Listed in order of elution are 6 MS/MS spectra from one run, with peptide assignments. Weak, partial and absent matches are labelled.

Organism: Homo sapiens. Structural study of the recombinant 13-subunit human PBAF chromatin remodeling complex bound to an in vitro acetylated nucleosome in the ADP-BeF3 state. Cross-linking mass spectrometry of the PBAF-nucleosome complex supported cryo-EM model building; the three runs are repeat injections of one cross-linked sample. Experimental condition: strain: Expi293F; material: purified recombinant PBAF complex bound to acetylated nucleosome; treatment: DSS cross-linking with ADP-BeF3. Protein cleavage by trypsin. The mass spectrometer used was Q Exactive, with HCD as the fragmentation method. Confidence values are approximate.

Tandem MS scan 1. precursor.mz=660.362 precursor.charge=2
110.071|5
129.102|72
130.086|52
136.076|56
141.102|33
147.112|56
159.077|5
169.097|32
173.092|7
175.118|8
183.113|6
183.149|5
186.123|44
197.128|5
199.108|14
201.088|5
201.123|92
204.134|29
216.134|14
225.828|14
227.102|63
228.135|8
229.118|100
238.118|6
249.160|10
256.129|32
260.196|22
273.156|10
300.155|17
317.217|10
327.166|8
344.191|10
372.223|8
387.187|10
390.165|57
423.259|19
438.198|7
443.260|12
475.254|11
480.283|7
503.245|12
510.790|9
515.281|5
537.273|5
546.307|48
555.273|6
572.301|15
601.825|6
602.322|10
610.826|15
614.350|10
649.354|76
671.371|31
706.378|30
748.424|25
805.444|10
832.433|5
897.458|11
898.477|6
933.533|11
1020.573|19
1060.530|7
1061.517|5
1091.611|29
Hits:
1. VEASK[+57.0215]VPEYIK: 0.75
2. something else: 0.25
Fragment ions: b2 at 229.118 | a2 at 201.123 | y5 at 649.354 | y1-H2O at 129.102 | internal-PE at 227.102 | internal-PEY at 390.165 | y1 at 147.112 | imm(Y) at 136.076 | y1-NH3 at 130.086 | y9²⁺ at 546.307 | b6 at 671.371 | y9 at 1091.611 | y6 at 748.424 | y2 at 260.196 | y3 at 423.259 | y8 at 1020.573 | b3 at 300.155 | y10²⁺ at 610.826 | b5 at 572.301 | internal-PE-CO at 199.108 | internal-PEYI at 503.245 | internal-ASK[+57.0215]V at 443.260 | b8 at 897.458 | y7 at 933.533 | b4 at 387.187 | internal-SK[+57.0215] at 273.156 | y10-NH3²⁺ at 602.322 | internal-ASK[+57.0215] at 344.191 | y8²⁺ at 510.790 | internal-SK[+57.0215]V at 372.223 | b9 at 1060.530 | internal-EA-CO at 173.092 | b5-NH3 at 555.273 | y10-H2O²⁺ at 601.825 | internal-AS at 159.077 | internal-VP at 197.128 | internal-EA at 201.088

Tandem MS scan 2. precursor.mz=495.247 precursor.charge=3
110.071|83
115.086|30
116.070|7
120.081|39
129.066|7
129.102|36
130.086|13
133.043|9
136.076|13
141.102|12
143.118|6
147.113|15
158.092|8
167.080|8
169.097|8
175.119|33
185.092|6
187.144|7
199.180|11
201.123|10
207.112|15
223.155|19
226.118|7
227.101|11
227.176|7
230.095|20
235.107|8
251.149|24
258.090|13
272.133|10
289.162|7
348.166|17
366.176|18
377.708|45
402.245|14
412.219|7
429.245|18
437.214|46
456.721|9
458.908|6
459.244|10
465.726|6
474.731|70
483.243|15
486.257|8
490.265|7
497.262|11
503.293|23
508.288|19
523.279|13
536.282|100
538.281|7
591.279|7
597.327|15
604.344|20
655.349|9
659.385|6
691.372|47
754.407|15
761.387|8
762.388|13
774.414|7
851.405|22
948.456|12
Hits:
1. HLDAVPC[+57.0215]STTINR: 0.99
Share of listed intensity explained: 55%; Backbone bonds with an ion: 11 of 12; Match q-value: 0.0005
Fragment ions: b5 at 536.282 | imm(H) at 110.071 | y8²⁺ at 474.731 | y6 at 691.372 | b4 at 437.214 | y1 at 175.119 | b2 at 251.149 | y4 at 503.293 | y7 at 851.405 | internal-PC[+57.0215]-CO at 230.095 | y5 at 604.344 | a2 at 223.155 | a5 at 508.288 | b3 at 366.176 | b3-H2O at 348.166 | y3 at 402.245 | internal-PC[+57.0215] at 258.090 | y8 at 948.456 | y2-NH3 at 272.133 | imm(C(cam)) at 133.043 | y1-NH3 at 158.092 | y2 at 289.162 | y8-H2O²⁺ at 465.726

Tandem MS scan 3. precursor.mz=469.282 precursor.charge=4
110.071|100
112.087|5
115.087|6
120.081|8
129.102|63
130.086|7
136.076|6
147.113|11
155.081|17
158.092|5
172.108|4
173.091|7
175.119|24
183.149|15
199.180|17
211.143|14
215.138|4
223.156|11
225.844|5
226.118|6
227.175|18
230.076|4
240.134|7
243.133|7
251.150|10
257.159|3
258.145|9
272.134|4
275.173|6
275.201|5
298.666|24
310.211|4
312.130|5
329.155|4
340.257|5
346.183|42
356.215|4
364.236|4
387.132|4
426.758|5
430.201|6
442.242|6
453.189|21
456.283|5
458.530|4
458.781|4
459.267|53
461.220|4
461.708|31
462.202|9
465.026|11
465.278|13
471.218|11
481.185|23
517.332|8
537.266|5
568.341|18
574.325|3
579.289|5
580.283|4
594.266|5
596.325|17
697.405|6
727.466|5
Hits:
1. K[+43.0058]PIVPQKEPSPLLEKK: 0.20
2. [+43.0058]-KPIVPQKEPSPLLEKK: 0.15
3. something else: 0.65
Fragment ions, taking the likeliest candidate: y1-H2O at 129.102 | y15³⁺ at 568.341 | y12³⁺ at 465.278 | p-NH3⁴⁺ at 465.026 | y1 at 147.113 | b2-H2O at 251.150 | y4 at 517.332 | y1-NH3 at 130.086 | y12²⁺ at 697.405 | y6 at 727.466 | y8²⁺ at 456.283 | y6²⁺ at 364.236 | b10²⁺ at 574.325

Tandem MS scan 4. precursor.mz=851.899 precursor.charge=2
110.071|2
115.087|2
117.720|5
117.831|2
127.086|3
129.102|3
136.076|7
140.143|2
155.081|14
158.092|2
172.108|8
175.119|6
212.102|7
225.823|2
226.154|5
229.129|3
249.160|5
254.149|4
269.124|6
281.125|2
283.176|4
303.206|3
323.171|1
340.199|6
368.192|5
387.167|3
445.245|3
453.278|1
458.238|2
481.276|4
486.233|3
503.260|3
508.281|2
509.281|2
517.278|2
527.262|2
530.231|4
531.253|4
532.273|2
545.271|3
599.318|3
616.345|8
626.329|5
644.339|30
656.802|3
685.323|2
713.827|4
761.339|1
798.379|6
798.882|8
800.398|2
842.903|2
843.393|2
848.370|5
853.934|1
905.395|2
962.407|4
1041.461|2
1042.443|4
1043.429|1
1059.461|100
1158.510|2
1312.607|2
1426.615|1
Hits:
1. LYGGPGVPGGSS[-18.0106]C[+57.0215]GTQAR: 0.75
2. LYGGPGVPGGS[-18.0106]SC[+57.0215]GTQAR: 0.10
3. something else: 0.15
Fragment ions, taking the likeliest candidate: y11 at 1059.461 | b7 at 644.339 | internal-GP at 155.081 | a7 at 616.345 | internal-GGP at 212.102 | imm(Y) at 136.076 | internal-GGPG at 269.124 | y1 at 175.119 | b7-H2O at 626.329 | y8 at 848.370 | a2 at 249.160 | y11²⁺ at 530.231 | y10 at 962.407 | internal-PGV at 254.149 | y16²⁺ at 713.827 | y11-NH3 at 1042.443 | y14²⁺ at 656.802 | internal-GP-CO at 127.086 | y2-NH3 at 229.129 | b6 at 545.271 | y14 at 1312.607 | p-NH3²⁺ at 843.393 | y15²⁺ at 685.323 | y4-NH3 at 458.238 | p-H2O²⁺ at 842.903 | a6 at 517.278 | y9 at 905.395 | y12 at 1158.510 | y1-NH3 at 158.092 | y11-H2O at 1041.461 | b6-H2O at 527.262 | y7 at 761.339

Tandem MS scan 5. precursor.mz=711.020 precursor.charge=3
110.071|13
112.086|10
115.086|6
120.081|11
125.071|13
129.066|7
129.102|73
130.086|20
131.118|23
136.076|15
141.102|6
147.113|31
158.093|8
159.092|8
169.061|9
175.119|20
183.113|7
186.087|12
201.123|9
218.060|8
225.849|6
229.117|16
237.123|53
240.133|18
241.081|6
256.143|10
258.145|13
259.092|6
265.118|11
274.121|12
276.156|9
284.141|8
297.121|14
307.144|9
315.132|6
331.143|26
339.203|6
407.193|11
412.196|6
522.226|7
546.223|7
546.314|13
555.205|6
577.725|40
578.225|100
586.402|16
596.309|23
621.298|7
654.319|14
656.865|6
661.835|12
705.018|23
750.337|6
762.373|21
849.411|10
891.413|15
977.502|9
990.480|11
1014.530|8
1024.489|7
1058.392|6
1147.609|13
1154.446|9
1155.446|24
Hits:
1. EGQEEVLKEVVESE[+57.0215]GERK: 0.20
2. EGQEEVLKEVVESEGE[+57.0215]RK: 0.20
3. something else: 0.60
Fragment ions, taking the likeliest candidate: y1-H2O at 129.102 | y1 at 147.113 | p-H2O³⁺ at 705.018 | y6 at 762.373 | y1-NH3 at 130.086 | y7 at 891.413 | b3-H2O at 297.121 | y8 at 990.480 | imm(R-NH3) at 112.086 | b2-H2O at 169.061 | b9-H2O at 1024.489 | b5-H2O at 555.205 | b3 at 315.132

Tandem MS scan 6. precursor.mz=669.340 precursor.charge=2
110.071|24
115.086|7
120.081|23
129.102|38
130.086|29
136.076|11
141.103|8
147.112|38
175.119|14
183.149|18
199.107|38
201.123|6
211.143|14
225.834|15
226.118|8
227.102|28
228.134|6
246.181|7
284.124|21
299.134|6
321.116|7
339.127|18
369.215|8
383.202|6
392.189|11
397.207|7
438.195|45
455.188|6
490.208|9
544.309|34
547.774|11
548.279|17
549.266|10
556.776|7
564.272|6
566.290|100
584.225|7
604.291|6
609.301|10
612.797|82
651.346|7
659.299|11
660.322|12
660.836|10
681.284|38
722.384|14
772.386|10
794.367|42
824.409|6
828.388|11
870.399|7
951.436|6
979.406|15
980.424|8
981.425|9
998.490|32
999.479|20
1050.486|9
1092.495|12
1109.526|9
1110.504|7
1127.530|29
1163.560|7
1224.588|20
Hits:
1. IPEGLFDPSNVK, carrying a sodium ion in place of a proton (+21.982 Da) at an undetermined site: 0.90
Fragment ions: y11²⁺ at 612.797 | b7 at 794.367 | y1 at 147.112 | y1-H2O at 129.102 | internal-PE-CO at 199.107 | internal-PEGLFD[+21.9819] at 681.284 | y5 at 544.309 | y9 at 998.490 | y10 at 1127.530 | y1-NH3 at 130.086 | internal-PE at 227.102 | imm(F) at 120.081 | internal-PEG at 284.124 | y11 at 1224.588 | a2 at 183.149 | b2 at 211.143 | b10 at 1092.495 | y7 at 828.388 | y10-H2O at 1109.526 | a4 at 369.215 | b4 at 397.207 | y2 at 246.181 | y10-NH3 at 1110.504 | internal-GLFD[+21.9819] at 455.188 | internal-PSN at 299.134 | y10²⁺ at 564.272